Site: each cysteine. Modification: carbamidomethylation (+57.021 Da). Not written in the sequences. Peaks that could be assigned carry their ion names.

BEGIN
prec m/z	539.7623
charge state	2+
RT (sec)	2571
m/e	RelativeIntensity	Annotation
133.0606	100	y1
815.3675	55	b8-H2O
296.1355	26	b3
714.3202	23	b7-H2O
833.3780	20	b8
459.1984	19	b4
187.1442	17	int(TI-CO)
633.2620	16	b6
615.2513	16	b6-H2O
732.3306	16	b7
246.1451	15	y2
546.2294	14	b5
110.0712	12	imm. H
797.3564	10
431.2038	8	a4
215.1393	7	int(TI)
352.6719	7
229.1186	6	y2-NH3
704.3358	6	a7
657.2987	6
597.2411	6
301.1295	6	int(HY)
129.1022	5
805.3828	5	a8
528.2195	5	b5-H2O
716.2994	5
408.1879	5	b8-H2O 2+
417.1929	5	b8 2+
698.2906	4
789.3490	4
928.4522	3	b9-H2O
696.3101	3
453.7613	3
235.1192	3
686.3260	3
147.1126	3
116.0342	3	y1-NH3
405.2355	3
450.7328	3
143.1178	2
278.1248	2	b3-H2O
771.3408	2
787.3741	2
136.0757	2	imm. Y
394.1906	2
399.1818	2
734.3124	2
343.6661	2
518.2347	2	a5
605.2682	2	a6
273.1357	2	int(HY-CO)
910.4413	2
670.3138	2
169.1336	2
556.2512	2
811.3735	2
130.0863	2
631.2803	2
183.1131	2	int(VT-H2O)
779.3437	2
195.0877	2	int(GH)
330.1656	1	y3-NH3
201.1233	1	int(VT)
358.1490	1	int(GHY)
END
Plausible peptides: {"TGHYSSVTIN": 0.99}
Modifications: none
Theoretical neutral mass: 1077.5091 Da
Mass error: +0.9 ppm
Intensity explained: 82%
Measured neutral mass: 1077.510 Da
Specificity: one end was not made by the enzyme
Order taken from the database: T1-H3

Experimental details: Proteolytic enzyme: trypsin. Spectra were acquired by HCD fragmentation; the instrument was Orbitrap Exploris 480.